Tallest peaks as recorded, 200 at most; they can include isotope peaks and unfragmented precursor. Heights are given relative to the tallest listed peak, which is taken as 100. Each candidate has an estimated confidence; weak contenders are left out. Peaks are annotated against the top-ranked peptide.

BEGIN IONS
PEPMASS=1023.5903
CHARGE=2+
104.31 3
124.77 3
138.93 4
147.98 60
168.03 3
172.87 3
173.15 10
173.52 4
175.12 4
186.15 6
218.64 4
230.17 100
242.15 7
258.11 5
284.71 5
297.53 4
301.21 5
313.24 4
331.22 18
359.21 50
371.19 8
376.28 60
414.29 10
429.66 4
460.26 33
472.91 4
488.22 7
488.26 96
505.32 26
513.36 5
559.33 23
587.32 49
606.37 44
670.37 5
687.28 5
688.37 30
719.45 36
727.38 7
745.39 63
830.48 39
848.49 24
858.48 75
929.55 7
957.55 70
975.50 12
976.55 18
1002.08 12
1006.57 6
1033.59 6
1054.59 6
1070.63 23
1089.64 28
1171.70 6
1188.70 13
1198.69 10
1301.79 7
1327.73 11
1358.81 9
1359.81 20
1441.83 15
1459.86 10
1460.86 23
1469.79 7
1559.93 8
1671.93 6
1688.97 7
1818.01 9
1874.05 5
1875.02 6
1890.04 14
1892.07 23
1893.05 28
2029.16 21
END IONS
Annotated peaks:
376.28	y1 +K(+229.16)
505.32	y2 +E
606.37	y3 +T
719.45	y4 +L
848.49	y5 +E
976.55	y6 +Q
1089.64	y7 +L
1188.70	y8 +V
1301.79	y9 +L
1358.81	y10 +G
1459.86	y11 +T
359.21	b1 +(+229.16)-E
488.26	b2 +E
587.32	b3 +V
688.37	b4 +T
745.39	b5 +G
858.48	b6 +L
957.55	b7 +V
1070.63	b8 +L
1198.69	b9 +Q
1327.73	b10 +E
830.48	y5-18
727.38	b5-18
331.22	a1
460.26	a2
559.33	a3
929.55	a7
242.15	int LQ
258.11	int QE
371.19	int LQE
230.17	intact tag
Ranking:
- (+229.16)-EEVTGLVLQELTEK(+229.16): 0.99
Modifications: a TMT 6/10/11-plex tag on the N-terminus and a TMT 6/10/11-plex tag on K14 | Theoretical neutral mass: 2045.1662 Da | Precursor error: -0.1 ppm | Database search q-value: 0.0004 | Observed mass: 2045.166 Da

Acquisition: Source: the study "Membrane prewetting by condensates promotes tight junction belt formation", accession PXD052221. The sample was sourced from Canis lupus familiaris. Sample conditions: strain: MDCK-II. The protein sample was treated with trypsin for digestion. For these measurements the instrument was Orbitrap Fusion Lumos.